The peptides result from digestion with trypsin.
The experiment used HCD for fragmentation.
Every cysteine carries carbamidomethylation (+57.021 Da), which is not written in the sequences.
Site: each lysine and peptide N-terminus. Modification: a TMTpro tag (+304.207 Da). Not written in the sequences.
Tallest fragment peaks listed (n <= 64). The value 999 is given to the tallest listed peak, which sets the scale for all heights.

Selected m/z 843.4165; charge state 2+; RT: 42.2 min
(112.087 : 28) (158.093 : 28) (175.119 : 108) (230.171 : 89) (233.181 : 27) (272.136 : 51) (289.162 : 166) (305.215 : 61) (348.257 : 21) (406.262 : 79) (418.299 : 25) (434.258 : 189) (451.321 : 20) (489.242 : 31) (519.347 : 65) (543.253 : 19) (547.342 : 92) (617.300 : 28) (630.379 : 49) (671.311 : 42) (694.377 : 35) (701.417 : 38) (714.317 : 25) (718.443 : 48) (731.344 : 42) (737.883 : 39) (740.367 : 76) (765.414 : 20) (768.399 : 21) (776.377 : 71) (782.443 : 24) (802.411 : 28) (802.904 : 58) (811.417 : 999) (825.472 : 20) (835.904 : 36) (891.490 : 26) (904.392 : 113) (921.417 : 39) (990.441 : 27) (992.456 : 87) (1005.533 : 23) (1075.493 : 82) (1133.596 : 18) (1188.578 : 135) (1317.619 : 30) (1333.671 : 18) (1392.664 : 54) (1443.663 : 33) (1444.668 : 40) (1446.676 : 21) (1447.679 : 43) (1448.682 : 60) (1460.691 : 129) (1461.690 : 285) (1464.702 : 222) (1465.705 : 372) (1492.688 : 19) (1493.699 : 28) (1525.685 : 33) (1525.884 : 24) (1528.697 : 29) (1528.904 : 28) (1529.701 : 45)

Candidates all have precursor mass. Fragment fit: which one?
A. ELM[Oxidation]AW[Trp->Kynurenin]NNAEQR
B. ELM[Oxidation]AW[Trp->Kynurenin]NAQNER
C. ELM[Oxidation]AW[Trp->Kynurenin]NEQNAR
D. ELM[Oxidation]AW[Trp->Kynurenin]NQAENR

D (ELM[Oxidation]AW[Trp->Kynurenin]NQAENR).

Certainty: 0.90
Fragment assignments:
  175.119 y1
  289.162 y2
  489.242 y4
  617.300 y5
  731.344 y6
  921.417 y7
  992.456 y8
  434.258 b1
  547.342 b2
  694.377 b3
  765.414 b4
  158.093 y1-NH3
  272.136 y2-NH3
  714.317 y6-NH3
  904.392 y7-NH3
  1075.493 y9-CH4SO
  1188.578 y10-CH4SO
  630.379 b3-CH4SO
  701.417 b4-CH4SO
  891.490 b5-CH4SO
  1005.533 b6-CH4SO
  1133.596 b7-CH4SO
  1333.671 b9-CH4SO
  1493.699 b10-H2O
  406.262 a1
  519.347 a2
  811.417 p-CH4SO++
  112.087 imm. R-NH3
  305.215 whole tag